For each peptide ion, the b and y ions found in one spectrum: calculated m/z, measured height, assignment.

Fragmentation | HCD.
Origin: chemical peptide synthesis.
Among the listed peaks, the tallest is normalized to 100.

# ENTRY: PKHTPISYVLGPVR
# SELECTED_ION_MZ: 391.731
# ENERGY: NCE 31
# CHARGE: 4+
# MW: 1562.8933
n	m/z	norm. int. [%]	Ion
1	175.119	22.1	y1
2	186.124	19.9	y3 2+
3	214.634	6.9	y4 2+
4	226.155	3.6	b2
5	271.176	2.7	y5 2+
6	274.187	14.2	y2
7	363.214	1.7	b3
8	371.240	28.8	y3
9	381.219	5.0	b7 2+
10	428.262	100.0	y4
11	462.751	12.6	b8 2+
12	464.262	3.0	b4
13	512.285	5.7	b9 2+
14	541.346	38.2	y5
15	761.430	1.7	b7
16	890.509	1.1	y8
17	924.494	9.7	b8
$$$$

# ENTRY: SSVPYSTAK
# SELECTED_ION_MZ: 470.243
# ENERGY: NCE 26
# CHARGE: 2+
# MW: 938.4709
n	m/z	norm. int. [%]	Ion
1	147.113	1.6	y1
2	175.071	8.4	b2
3	274.140	2.1	b3
4	319.198	1.0	y3
5	333.676	28.6	y6 2+
6	383.211	7.8	y7 2+
7	406.230	3.4	y4
8	569.293	3.8	y5
9	666.346	100.0	y6
10	765.414	8.4	y7
11	852.446	1.1	y8
$$$$

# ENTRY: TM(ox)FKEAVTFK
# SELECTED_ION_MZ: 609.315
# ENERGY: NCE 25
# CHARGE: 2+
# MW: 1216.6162
n	m/z	norm. int. [%]	Ion
1	147.113	53.1	y1
2	249.090	99.5	b2
3	294.181	51.2	y2
4	395.229	47.6	y3
5	396.159	22.3	b3
6	411.740	1.9	y7 2+
7	412.205	1.3	b7 2+
8	462.728	7.0	b8 2+
9	485.274	25.0	y8 2+
10	494.297	9.1	y4
11	524.254	6.6	b4
12	536.263	3.6	b9 2+
13	558.792	42.7	y9 2+
14	565.334	23.0	y5
15	653.296	11.2	b5
16	694.377	44.3	y6
17	724.333	7.8	b6
18	822.472	33.7	y7
19	823.402	18.0	b7
20	924.450	21.6	b8
21	969.540	100.0	y8
22	1071.518	15.7	b9
$$$$

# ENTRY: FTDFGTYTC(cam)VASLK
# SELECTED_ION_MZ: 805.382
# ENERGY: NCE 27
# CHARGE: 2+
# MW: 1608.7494
n	m/z	norm. int. [%]	Ion
1	147.113	8.3	y1
2	249.123	33.4	b2
3	260.197	5.8	y2
4	347.229	20.6	y3
5	364.150	64.6	b3
6	418.266	20.4	y4
7	471.242	1.0	y8 2+
8	511.219	7.9	b4
9	517.334	6.6	y5
10	521.766	0.8	y9 2+
11	568.240	7.5	b5
12	623.810	6.0	y11 2+
13	669.288	5.9	b6
14	677.365	17.9	y6
15	681.324	1.5	y12 2+
16	731.848	2.1	y13 2+
17	778.413	47.3	y7
18	832.351	3.1	b7
19	933.399	1.3	b8
20	941.476	54.8	y8
21	1042.524	35.8	y9
22	1093.430	0.7	b9
23	1099.545	100.0	y10
24	1192.498	0.7	b10
25	1246.614	33.8	y11
26	1263.535	0.8	b11
27	1361.641	47.5	y12
28	1462.688	4.6	y13
$$$$

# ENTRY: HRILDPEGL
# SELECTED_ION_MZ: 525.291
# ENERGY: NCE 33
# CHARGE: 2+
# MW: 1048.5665
n	m/z	norm. int. [%]	Ion
1	132.102	13.1	y1
2	189.123	20.5	y2
3	260.671	0.8	b4 2+
4	294.167	7.2	b2
5	318.185	35.4	b5 2+
6	366.711	15.2	b6 2+
7	407.251	2.6	b3
8	415.219	16.6	y4
9	431.233	15.6	b7 2+
10	459.743	9.4	b8 2+
11	520.335	10.5	b4
12	530.246	2.2	y5
13	635.362	100.0	b5
14	732.415	3.9	b6
15	861.458	19.1	b7
16	912.515	1.6	y8
17	918.479	9.5	b8
$$$$

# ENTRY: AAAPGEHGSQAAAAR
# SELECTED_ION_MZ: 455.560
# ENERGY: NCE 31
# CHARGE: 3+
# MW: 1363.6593
n	m/z	norm. int. [%]	Ion
1	143.081	34.8	b2
2	175.119	3.4	y1
3	214.119	7.9	b3
4	246.156	1.8	y2
5	311.171	1.3	b4
6	317.193	6.4	y3
7	388.230	9.5	y4
8	434.723	17.8	y9 2+
9	459.267	12.7	y5
10	499.244	3.7	y10 2+
11	527.755	16.1	y11 2+
12	576.281	100.0	y12 2+
13	587.326	2.2	y6
14	611.800	29.7	y13 2+
15	647.318	5.4	y14 2+
16	674.358	3.8	y7
17	731.379	16.0	y8
18	868.438	5.5	y9
19	1054.502	2.0	y11
$$$$

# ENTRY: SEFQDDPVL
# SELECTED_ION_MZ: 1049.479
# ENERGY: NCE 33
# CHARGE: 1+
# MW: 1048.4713
n	m/z	norm. int. [%]	Ion
1	217.082	100.0	b2
2	231.170	14.2	y2
3	328.223	82.1	y3
4	364.150	36.6	b3
5	443.250	10.2	y4
6	492.209	14.4	b4
7	607.236	17.4	b5
8	722.263	9.9	b6
9	918.384	4.3	b8
$$$$

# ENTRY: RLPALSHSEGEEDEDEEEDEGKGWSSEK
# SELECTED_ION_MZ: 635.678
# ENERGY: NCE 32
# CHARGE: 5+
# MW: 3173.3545
n	m/z	norm. int. [%]	Ion
1	147.113	21.7	y1
2	270.192	13.4	b2
3	276.155	6.2	y2
4	363.187	10.7	y3
5	388.232	12.0	b7 2+
6	431.748	18.5	b8 2+
7	438.282	18.9	b4
8	439.722	13.6	y8 2+
9	450.219	27.0	y4
10	496.270	27.3	b9 2+
11	504.243	11.3	y9 2+
12	524.780	40.3	b10 2+
13	551.366	22.4	b5
14	561.757	23.3	y10 2+
15	589.302	100.0	b11 2+
16	626.278	33.2	y11 2+
17	638.398	21.4	b6
18	653.823	52.2	b12 2+
19	690.799	47.4	y12 2+
20	693.320	51.1	y6
21	711.336	95.1	b13 2+
22	755.321	24.5	y13 2+
23	775.457	21.8	b7
24	775.858	19.0	b14 2+
25	812.834	39.7	y14 2+
26	821.415	6.6	y7
27	833.371	19.8	b15 2+
28	862.489	5.2	b8
29	877.355	7.3	y15 2+
30	878.437	18.1	y8
31	897.892	5.3	b16 2+
32	934.869	5.4	y16 2+
33	991.532	4.2	b9
34	1007.479	8.7	y9
35	1122.506	14.8	y10
36	1251.549	6.3	y11
$$$$

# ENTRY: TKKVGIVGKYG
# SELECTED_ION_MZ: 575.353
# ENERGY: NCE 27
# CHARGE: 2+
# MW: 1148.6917
n	m/z	norm. int. [%]	Ion
1	230.150	81.2	b2
2	239.103	51.4	y2
3	358.245	23.7	b3
4	367.198	14.8	y3
5	424.219	33.0	y4
6	456.305	75.6	b9 2+
7	457.313	46.5	b4
8	460.782	41.2	y9 2+
9	514.335	6.4	b5
10	523.287	28.3	y5
11	524.829	22.1	y10 2+
12	537.837	100.0	b10 2+
13	627.419	25.6	b6
14	636.372	6.2	y6
15	693.393	60.1	y7
16	726.487	42.5	b7
17	783.509	14.0	b8
18	792.461	58.5	y8
19	911.604	33.6	b9
20	920.556	92.3	y9
$$$$

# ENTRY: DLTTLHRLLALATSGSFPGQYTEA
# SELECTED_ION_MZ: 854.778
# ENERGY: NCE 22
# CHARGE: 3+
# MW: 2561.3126
n	m/z	norm. int. [%]	Ion
1	219.098	9.5	y2
2	320.145	23.5	y3
3	483.209	13.9	y4
4	532.317	5.6	b9 2+
5	567.835	5.1	b10 2+
6	624.377	14.6	b11 2+
7	659.896	22.3	b12 2+
8	710.420	14.7	b13 2+
9	753.936	10.5	b14 2+
10	765.341	44.4	y7
11	825.962	31.3	b16 2+
12	899.497	100.0	b17 2+
13	948.023	6.5	b18 2+
14	976.534	7.9	b19 2+
15	1040.563	81.1	b20 2+
16	1122.095	47.4	b21 2+
17	1172.618	34.4	b22 2+
$$$$

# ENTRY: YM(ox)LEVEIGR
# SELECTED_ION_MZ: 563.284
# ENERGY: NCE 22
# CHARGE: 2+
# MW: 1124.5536
n	m/z	norm. int. [%]	Ion
1	175.119	1.9	y1
2	232.140	16.0	y2
3	311.106	100.0	b2
4	345.224	10.3	y3
5	408.235	1.1	y7 2+
6	424.190	21.0	b3
7	474.267	22.4	y4
8	481.752	19.7	y8 2+
9	553.233	15.0	b4
10	573.336	28.6	y5
11	652.301	5.5	b5
12	702.378	28.3	y6
13	781.344	2.9	b6
14	815.462	83.6	y7
15	894.428	2.6	b7
16	951.449	0.3	b8
17	962.498	3.3	y8
$$$$

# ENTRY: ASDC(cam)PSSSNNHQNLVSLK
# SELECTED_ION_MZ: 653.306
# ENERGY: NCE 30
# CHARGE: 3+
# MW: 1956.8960
n	m/z	norm. int. [%]	Ion
1	147.113	9.3	y1
2	159.076	9.0	b2
3	260.197	2.1	y2
4	274.103	6.1	b3
5	347.229	14.3	y3
6	434.134	3.5	b4
7	446.297	3.3	y4
8	627.333	7.3	y11 2+
9	670.849	12.4	y12 2+
10	714.365	13.7	y13 2+
11	762.892	100.0	y14 2+
12	801.483	3.1	y7
13	842.907	17.3	y15 2+
14	900.421	11.1	y16 2+
15	943.937	2.0	y17 2+
$$$$

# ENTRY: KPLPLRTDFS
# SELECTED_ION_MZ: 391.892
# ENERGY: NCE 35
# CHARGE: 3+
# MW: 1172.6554
n	m/z	norm. int. [%]	Ion
1	106.050	100.0	y1
2	226.155	16.4	b2
3	253.118	3.1	y2
4	339.239	21.7	b3
5	353.242	2.0	b6 2+
6	403.766	1.2	b7 2+
7	436.292	4.7	b4
8	461.279	82.4	b8 2+
9	534.814	7.8	b9 2+
10	549.376	0.8	b5
11	625.294	2.8	y5
12	738.378	0.6	y6
13	835.431	1.0	y7
14	921.552	3.3	b8
$$$$